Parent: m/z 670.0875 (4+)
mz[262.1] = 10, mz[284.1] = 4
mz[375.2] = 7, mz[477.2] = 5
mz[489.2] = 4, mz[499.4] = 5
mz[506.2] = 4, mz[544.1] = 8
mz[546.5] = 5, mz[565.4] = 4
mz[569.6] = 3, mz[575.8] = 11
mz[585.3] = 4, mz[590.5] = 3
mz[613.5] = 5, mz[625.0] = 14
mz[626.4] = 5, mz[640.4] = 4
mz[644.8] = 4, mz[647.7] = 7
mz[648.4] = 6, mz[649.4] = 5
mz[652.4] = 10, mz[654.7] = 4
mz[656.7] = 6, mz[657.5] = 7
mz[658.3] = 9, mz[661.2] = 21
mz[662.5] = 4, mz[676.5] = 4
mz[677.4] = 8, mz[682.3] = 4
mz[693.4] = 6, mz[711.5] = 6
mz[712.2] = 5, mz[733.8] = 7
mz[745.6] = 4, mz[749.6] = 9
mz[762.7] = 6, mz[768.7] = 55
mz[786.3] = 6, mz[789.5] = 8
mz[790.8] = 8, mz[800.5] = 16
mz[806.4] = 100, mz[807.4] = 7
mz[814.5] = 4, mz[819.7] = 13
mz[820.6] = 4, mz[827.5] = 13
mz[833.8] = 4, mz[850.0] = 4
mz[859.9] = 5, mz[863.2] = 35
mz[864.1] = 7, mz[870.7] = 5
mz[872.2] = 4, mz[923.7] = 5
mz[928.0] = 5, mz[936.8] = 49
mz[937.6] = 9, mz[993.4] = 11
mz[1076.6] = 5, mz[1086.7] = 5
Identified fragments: 262.1 (b2), 375.2 (b3), 477.2 (y5), 575.8 (y17^3+), 625.0 (y18^3+), 626.4 (y12^2+), 677.4 (y7), 693.4 (b6), 749.6 (y21^3+), 768.7 (y22^3+), 789.5 (b7-NH3), 790.8 (y15^2+), 806.4 (b7), 807.4 (b7 13C), 814.5 (y8), 819.7 (y16^2+), 863.2 (y17^2+), 936.8 (y18^2+), 993.4 (y19^2+ or y10-NH3)
Potential peptides:
  TC[+57.0215]LGNFLFSGDDVLKPVHSLSGGEK (99%)
Mods: carbamidomethylation on C2; Calculated monoisotopic mass: 2676.3218 Da; Error: -0.3 ppm; Explained intensity: 58%; Bonds covered: 12 of 24; Order not shown by the fragments: T1-C2, N5-F6, D11-V13, L14-V17, S19-L20, S21-K25

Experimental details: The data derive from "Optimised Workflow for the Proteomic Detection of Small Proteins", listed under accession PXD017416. Material from Bacillus subtilis subsp. subtilis str. 168 was analysed. Digestion: trypsin. Ion dissociation was performed by CID. The fragment scans are low resolution (about ±0.5 m/z).